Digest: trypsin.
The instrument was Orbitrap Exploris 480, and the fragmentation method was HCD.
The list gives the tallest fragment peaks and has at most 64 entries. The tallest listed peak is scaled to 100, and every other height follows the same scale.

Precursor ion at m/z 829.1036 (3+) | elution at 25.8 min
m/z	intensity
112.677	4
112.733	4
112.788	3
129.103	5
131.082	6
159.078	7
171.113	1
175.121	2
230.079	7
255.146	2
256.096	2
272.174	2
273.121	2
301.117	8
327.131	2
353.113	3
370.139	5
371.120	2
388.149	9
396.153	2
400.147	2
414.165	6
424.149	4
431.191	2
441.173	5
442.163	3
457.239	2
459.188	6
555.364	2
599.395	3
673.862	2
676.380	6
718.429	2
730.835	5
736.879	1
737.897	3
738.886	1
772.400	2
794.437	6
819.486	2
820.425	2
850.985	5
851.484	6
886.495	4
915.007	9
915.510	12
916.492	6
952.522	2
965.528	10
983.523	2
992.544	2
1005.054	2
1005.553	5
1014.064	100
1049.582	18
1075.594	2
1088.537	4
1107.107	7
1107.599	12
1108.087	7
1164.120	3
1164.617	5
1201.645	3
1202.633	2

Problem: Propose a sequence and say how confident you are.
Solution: SANDAPTGAILQRDQQTYAIVPR
P(correct): 99%

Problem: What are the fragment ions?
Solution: [(1014.064, "y18++"), (1049.582, "y19++"), (915.510, "y16++ 13C"), (965.528, "y17++"), (915.007, "y16++"), (388.149, "b4+"), (301.117, "internal AND"), (159.078, "b2+"), (1107.107, "y20++"), (230.079, "internal ND"), (794.437, "y13++"), (851.484, "y14++ 13C"), (131.082, "a2+"), (459.188, "b5+"), (1164.617, "y21++ 13C"), (850.985, "y14++"), (370.139, "b4-H2O+"), (1005.553, "y18-NH3++"), (441.173, "b5-H2O+"), (886.495, "y15++"), (442.163, "b5-NH3+"), (1164.120, "y21++"), (737.897, "y12++"), (371.120, "b4-NH3+"), (431.191, "a5+"), (272.174, "y2+"), (1075.594, "y9+"), (273.121, "b3+"), (555.364, "y5+"), (1005.054, "y18-H2O++"), (175.121, "y1+"), (255.146, "y2-NH3+"), (718.429, "y6+"), (819.486, "y7+"), (256.096, "b3-NH3+"), (673.862, "y11++")]

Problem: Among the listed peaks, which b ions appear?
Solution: b2, b3, b4 and b5.

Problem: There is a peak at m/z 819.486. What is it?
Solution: You are looking at y7+ at m/z 819.486, which corresponds to the last 7 residues (TYAIVPR), charge 1+.